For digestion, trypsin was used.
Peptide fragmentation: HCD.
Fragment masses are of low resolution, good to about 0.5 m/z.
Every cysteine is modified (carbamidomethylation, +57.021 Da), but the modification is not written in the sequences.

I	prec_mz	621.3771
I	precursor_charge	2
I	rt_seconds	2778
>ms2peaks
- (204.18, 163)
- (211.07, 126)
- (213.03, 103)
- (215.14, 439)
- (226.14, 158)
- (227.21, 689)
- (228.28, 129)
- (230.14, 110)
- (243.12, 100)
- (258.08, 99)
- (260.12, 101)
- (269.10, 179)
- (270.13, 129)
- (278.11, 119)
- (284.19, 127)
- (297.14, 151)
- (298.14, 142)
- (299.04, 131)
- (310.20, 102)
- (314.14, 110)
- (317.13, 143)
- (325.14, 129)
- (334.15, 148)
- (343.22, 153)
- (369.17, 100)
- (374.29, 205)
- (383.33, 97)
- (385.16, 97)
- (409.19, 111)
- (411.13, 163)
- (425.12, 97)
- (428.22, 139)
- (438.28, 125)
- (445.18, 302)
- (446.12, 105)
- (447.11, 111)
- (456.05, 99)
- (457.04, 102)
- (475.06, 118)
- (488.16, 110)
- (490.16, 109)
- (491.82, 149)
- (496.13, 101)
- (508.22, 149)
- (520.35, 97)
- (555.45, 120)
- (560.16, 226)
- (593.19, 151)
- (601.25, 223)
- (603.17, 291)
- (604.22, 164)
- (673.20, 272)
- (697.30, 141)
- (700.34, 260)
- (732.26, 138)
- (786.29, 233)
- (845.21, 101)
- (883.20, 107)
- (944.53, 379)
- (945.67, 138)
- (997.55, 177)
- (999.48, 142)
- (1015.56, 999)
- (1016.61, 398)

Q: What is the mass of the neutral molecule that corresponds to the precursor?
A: 1240.740 Da [(m/z − 1.00728) × 2].

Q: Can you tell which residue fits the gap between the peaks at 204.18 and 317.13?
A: Subtraction gives 112.95, which matches the residue mass of leucine or isoleucine (L/I) (113.08).

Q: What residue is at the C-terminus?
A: The residue is lysine (K).

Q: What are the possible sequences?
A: {"IIAGTLLDAGIGK": "almost certain"}

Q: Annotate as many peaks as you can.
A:
y11: 1015.56
b2: 227.21
y11 13C: 1016.61
y10: 944.53
y5: 445.18
y7: 673.20
y8: 786.29
y6: 560.16
y4: 374.29
y11-H2O: 997.55
y2: 204.18
y3: 317.13
a5 or y5-NH3: 428.22
y10 13C: 945.67
b5-H2O: 438.28
y5 13C: 446.12